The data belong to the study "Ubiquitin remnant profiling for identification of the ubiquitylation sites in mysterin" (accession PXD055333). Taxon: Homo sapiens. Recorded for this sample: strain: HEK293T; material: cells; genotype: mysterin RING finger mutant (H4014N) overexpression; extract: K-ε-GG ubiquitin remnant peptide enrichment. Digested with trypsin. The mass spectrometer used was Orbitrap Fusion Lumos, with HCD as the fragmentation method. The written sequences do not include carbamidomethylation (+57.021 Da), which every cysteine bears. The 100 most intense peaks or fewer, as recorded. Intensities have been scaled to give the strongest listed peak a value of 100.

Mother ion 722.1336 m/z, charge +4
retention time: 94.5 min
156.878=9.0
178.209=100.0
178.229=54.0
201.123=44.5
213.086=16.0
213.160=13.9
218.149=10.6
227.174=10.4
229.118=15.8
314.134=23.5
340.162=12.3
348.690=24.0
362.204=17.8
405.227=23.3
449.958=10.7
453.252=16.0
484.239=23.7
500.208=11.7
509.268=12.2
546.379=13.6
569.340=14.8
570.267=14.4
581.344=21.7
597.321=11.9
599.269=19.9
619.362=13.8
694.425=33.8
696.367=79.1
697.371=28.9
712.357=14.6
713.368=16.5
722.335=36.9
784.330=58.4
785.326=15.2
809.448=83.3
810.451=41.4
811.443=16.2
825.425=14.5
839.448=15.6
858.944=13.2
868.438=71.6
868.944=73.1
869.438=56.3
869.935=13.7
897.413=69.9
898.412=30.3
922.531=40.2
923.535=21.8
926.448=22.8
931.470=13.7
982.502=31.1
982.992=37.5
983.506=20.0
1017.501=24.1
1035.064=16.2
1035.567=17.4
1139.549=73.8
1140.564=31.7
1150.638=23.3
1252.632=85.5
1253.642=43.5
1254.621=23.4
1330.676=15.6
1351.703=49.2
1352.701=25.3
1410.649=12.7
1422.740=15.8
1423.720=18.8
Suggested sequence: DIKPQNLLLDPDTAVLK[+114.0429]LCDFGSAK [0.99]
Mods: a diglycine remnant of ubiquitin on K17; Elemental formula: C127H209N33O41S; Calculated mass: 2884.5004 Da; Error: +1.7 ppm; Explained intensity: 65%; Bonds covered: 14 of 24; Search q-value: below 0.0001; Source protein: Glycogen synthase kinase-3 beta (GSK3B, P49841); Species: Homo sapiens
Ion assignments:
- y_10, 1252.632
- b_7, 809.448
- b_6, 696.367
- y_9, 1139.549
- y_15++ isotope, 868.944
- y_15++, 868.438
- y_8, 897.413
- y_7, 784.330
- y_15++ 2nd isotope, 869.438
- y_11, 1351.703
- a_2, 201.123
- y_10 isotope, 1253.642
- b_7 isotope, 810.451
- b_8, 922.531
- y_17++, 982.502
- y_8 isotope, 898.412
- b_6 isotope, 697.371
- y_11 isotope, 1352.701
- b_6++, 348.690
- PDTAV internal, 484.239
- PDT internal, 314.134
- b_7++, 405.227
- b_10, 1150.638
- b_8 isotope, 923.535
- y_4, 362.204
- DP internal, 213.086
- b_8-NH3++, 453.252
- b_2, 229.118
- y_12, 1422.740
- y_7 isotope, 785.326
- VL internal, 213.160
- y_15++ 3rd isotope, 869.935
- PQN internal, 340.162
- y_5, 509.268
- PDTAVL internal, 597.321
- y_2, 218.149
- LL internal, 227.174